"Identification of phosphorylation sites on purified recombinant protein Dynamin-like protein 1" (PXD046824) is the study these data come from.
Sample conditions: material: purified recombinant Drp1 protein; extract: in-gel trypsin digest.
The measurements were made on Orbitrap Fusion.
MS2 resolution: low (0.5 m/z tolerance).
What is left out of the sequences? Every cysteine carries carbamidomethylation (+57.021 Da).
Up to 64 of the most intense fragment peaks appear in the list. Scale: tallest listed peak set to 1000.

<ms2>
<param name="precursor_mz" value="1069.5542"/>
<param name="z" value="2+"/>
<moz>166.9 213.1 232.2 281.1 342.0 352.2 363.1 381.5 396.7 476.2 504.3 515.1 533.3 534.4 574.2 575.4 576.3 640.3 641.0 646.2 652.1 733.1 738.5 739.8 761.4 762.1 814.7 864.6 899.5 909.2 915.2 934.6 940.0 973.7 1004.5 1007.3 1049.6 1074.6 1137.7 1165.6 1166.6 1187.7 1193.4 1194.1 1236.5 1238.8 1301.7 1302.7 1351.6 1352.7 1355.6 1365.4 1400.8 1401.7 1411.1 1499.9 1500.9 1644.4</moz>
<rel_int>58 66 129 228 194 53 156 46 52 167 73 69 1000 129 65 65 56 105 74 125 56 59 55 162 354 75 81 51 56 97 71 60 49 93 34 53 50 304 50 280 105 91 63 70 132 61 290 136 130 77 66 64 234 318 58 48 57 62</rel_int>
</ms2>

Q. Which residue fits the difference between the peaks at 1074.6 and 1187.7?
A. A residue mass of 113.1, that of leucine or isoleucine (L/I), matches the observed gap of 113.1.

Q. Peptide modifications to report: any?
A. Yep: phosphorylation on S3.

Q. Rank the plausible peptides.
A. IFS[Phospho]PNVVNLTLVDLPGMTK [98%]

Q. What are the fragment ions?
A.
533.3: y5
761.4: y7
1074.6: y10
1301.7: y12
1165.6: b10
1400.8: y13
1302.7: y12 13C
534.4: y5 13C
646.2: y6
640.3: b6-H3PO4
1166.6: b10 13C
973.7: y9
1187.7: y11
738.5: b6
1499.9: y14

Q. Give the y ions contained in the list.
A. y5, y6, y7, y9, y10, y11, y12, y13 and y14.